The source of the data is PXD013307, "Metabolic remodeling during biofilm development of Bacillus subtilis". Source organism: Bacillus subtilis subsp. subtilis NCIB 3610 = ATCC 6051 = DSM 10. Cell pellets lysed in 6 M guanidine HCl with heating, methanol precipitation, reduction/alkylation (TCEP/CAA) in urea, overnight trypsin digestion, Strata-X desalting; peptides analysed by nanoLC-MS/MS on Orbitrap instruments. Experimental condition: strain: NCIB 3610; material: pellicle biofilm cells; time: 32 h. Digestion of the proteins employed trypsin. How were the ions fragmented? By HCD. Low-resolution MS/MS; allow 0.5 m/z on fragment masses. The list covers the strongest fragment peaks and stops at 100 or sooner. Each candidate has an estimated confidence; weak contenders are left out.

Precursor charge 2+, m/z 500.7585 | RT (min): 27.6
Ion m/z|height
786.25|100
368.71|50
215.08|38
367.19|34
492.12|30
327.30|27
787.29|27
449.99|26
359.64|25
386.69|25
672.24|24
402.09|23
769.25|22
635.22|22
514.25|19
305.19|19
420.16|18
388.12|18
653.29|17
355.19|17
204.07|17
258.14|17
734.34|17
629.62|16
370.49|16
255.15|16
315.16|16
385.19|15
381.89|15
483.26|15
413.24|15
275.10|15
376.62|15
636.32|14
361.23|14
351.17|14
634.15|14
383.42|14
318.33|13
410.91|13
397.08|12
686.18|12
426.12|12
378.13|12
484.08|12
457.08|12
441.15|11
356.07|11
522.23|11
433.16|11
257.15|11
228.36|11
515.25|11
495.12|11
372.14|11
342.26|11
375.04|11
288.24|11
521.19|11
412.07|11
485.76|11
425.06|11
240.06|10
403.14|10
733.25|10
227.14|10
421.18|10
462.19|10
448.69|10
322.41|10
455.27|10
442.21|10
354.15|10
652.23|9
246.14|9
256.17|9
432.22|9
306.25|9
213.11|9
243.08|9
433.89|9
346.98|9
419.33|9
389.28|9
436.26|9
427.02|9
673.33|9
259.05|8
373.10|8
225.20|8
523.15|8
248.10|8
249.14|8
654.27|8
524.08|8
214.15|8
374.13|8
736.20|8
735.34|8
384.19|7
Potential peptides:
- TLNGTFYGK: 0.99
Theoretical neutral mass: 999.5025 Da | Cleavages seen: 5 of 8 | Protein match: Bifunctional ligase/repressor BirA (birA, P0CI75) | Location: 288-296 | Neutral mass: 999.502 Da
Annotated peaks: y7 786.25, b2 215.08, y3 367.19, y7 isotope 787.29, y6 672.24, y4 514.25, y2 204.07, y6 isotope 673.33